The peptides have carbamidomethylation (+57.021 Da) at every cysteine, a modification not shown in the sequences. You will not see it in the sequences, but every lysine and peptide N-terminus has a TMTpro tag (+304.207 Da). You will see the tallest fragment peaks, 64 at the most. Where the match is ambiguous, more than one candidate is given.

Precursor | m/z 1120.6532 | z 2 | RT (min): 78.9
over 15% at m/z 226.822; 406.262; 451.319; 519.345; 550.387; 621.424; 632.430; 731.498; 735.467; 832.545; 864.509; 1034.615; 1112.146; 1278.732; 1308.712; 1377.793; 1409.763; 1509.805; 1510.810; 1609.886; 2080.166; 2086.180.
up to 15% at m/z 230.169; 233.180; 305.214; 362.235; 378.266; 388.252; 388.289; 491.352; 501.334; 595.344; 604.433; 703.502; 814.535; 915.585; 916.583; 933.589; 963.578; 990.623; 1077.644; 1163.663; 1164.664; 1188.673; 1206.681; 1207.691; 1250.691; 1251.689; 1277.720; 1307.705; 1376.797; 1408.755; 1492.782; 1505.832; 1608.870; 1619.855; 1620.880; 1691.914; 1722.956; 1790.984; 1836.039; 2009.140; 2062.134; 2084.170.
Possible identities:
1) TLLVTTGSEAVENAVK	99%
Modified residues: only the fixed ones
Theoretical neutral mass: 2239.2921 Da
Share of listed intensity explained: 77%
Cleavages seen: 15 of 15
Measured neutral mass: 2239.292 Da
Peaks accounted for: y1 at 451.319 | b3 at 632.430 | b4 at 731.498 | b2 at 519.345 | b1 at 406.262 | y2 at 550.387 | y5 at 864.509 | y12+i at 1510.810 | b5 at 832.545 | y4 at 735.467 | y3 at 621.424 | b10+i at 1278.732 | prec-NH3^2 at 1112.146 | y12 at 1509.805 | y10+i at 1308.712 | b11+i at 1377.793 | y11+i at 1409.763 | y7 at 1034.615 | b9+i at 1207.691 | cleaved tag at 305.214 | b10 at 1277.720 | y10 at 1307.705 | y11 at 1408.755 | b6 at 933.589 | b9 at 1206.681 | y6 at 963.578 | b11 at 1376.797 | b12 at 1505.832 | b8 at 1077.644 | a3 at 604.433 | a1 at 378.266 | b9-H2O at 1188.673 | y9+i at 1251.689 | b6-H2O+i at 916.583 | a4 at 703.502 | a2 at 491.352 | y8+i at 1164.664 | b6-H2O at 915.585 | y8 at 1163.663 | y9 at 1250.691 | y12-NH3 at 1492.782 | b5-H2O at 814.535 | y13 at 1608.870 | b2-H2O at 501.334

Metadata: The digestion used trypsin. The instrument used was Orbitrap Fusion Lumos.